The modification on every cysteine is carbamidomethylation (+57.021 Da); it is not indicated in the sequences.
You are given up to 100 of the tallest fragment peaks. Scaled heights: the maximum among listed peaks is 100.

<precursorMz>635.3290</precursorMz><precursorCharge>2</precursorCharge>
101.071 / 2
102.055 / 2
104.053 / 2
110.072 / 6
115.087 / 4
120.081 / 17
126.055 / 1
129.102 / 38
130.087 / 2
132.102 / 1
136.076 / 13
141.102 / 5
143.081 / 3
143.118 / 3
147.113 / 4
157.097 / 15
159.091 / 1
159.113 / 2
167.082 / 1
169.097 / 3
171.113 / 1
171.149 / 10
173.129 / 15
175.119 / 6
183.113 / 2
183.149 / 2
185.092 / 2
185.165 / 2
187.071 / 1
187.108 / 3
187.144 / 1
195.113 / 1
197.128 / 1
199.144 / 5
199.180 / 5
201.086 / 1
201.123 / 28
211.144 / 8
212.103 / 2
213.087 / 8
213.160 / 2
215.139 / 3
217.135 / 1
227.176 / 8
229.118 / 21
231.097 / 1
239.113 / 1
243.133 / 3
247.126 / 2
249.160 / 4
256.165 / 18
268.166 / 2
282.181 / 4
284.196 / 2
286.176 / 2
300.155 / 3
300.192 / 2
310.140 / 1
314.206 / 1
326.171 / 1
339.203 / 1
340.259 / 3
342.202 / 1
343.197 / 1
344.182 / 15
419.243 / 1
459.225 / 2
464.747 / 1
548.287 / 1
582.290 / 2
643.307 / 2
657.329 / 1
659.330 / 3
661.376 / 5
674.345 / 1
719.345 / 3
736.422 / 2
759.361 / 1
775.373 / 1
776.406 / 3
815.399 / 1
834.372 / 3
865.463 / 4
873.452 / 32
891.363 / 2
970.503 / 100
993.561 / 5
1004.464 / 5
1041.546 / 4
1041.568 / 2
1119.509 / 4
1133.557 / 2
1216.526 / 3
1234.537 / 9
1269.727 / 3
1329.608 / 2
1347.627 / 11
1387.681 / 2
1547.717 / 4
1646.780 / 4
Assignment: DLAPPDLEMLR [almost certain, 99%]
Mass error: -0.0 ppm
From protein: Ku70/Ku80 N-terminal alpha/beta domain-containing protein (NEMVEDRAFT_v1g212595, A7SI23)
Residues the ladder does not order: D1-L2, M9-L10
Explained peaks: 970.503 y8, 873.452 y7, 201.123 a2, 229.118 b2, 175.119 y1, 661.376 y5, 282.181 internal LAP, 1041.546 y9, 300.155 b3, 776.406 y6, 102.055 imm(E), 104.053 imm(M), 310.140 internal PPD, 548.287 y4, 326.171 internal PDL, 419.243 y3

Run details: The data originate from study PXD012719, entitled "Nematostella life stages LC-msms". Material from Nematostella vectensis was analysed. Protease for the digest: trypsin. The instrument was Q Exactive. The peak lists were processed by MaxQuant, which moves fragments of known charge to their 1+ m/z.